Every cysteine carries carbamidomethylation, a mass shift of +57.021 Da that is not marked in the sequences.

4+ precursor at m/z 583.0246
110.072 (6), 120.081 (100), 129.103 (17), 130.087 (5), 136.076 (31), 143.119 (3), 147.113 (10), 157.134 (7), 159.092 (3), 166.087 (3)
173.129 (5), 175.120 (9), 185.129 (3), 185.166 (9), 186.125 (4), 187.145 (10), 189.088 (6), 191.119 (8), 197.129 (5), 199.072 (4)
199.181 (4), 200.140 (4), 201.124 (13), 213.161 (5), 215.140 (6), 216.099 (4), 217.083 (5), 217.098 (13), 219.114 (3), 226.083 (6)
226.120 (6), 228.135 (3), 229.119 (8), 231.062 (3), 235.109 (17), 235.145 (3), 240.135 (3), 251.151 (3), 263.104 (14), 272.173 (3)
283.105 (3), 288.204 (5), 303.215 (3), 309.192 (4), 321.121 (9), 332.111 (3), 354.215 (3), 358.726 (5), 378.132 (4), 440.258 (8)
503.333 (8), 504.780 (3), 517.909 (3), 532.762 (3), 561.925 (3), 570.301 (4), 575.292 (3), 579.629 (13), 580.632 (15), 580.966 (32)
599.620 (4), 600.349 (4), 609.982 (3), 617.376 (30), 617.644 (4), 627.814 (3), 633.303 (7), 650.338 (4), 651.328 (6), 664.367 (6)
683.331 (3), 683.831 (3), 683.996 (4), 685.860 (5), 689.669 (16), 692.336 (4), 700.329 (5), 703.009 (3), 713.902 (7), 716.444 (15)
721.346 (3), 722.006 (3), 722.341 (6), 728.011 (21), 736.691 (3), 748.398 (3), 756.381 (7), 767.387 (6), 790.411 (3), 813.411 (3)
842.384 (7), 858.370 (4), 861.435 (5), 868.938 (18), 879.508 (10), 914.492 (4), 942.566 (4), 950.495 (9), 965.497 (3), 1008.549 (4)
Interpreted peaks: 120.08 (immonium F), 136.08 (immonium Y), 617.38 (y5), 728.01 (y18+++), 868.94 (y14++), 235.11 (a2), 689.67 (y17+++), 716.44 (y6), 263.10 (b2), 201.12 (SI internal), 579.63 (y14+++), 879.51 (y7), 175.12 (y1), 503.33 (y4), 440.26 (y7++), 756.38 (y12++), 651.33 (y16+++), 189.09 (DT-CO internal), 226.12 (PQ internal), 173.13 (SI-CO internal), 217.08 (DT internal), 358.73 (y6++), 378.13 (b3), 216.10 (TN internal), 692.34 (y11++), 1008.55 (y8), 309.19 (y5++), 617.64 (y15+++), 199.07 (DT-H2O internal), 570.30 (y9++), 200.14 (y3-NH3++), 600.35 (y5-NH3), 504.78 (y8++), 231.06 (DD internal), 354.22 (PQK internal), 303.22 (y2), 683.83 (y11-H2O++ M+1), 627.81 (y10++), 332.11 (DDT internal), 683.33 (y11-H2O++)
Peptide call: FDDTNPQKEDMEYVNSIKR
Certainty: very high
Modifications: none
Formula: C99H153N27O36S
Explained intensity: 55%
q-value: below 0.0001
Measured neutral mass: 2328.069 Da
Stretches of unproven order: P6-Q7, S16-I17

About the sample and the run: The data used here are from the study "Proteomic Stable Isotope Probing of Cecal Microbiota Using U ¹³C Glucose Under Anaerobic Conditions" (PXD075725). Conditions of this sample: organism: mouse cecal microbiota; treatment: 100% U-13C glucose labelling; medium: deoxygenated M9 medium with 0.3 g/L sodium thioglycolate; setting: anaerobic incubation. The protease here was trypsin. Fragmentation: HCD; instrument: Orbitrap Fusion Lumos.